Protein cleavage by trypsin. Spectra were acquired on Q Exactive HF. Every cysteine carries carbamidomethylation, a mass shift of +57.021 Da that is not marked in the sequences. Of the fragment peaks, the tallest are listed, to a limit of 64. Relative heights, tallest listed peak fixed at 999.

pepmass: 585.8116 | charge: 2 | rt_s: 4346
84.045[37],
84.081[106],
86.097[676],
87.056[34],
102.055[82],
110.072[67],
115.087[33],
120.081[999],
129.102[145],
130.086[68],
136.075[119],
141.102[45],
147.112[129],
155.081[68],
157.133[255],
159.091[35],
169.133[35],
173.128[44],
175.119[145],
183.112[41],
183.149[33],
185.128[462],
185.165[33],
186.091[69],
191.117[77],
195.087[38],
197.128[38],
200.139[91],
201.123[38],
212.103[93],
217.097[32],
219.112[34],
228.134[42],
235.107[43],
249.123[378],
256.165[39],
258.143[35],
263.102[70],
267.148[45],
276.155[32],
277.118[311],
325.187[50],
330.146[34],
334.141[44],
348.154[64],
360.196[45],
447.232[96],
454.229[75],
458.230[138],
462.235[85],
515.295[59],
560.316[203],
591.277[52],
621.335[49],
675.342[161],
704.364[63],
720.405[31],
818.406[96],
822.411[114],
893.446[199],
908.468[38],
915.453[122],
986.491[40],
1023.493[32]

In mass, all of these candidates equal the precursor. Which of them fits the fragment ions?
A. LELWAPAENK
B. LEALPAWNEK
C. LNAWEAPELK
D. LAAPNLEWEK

D; LAAPNLEWEK.

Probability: 99%
Assignments:
imm L/I: 86.097
b2: 185.128
a2: 157.133
y1-18: 129.102
y7^2: 458.230
y1: 147.112
y7: 915.453
imm K-17: 84.081
y6: 818.406
y3: 462.235
imm E: 102.055
int(PNLE): 454.229
y1-17: 130.086
y5: 704.364
y4: 591.277
int(PNL): 325.187
y8: 986.491
b3: 256.165
imm E-18: 84.045
y2-18: 258.143
imm W: 159.091
imm N: 87.056
y2: 276.155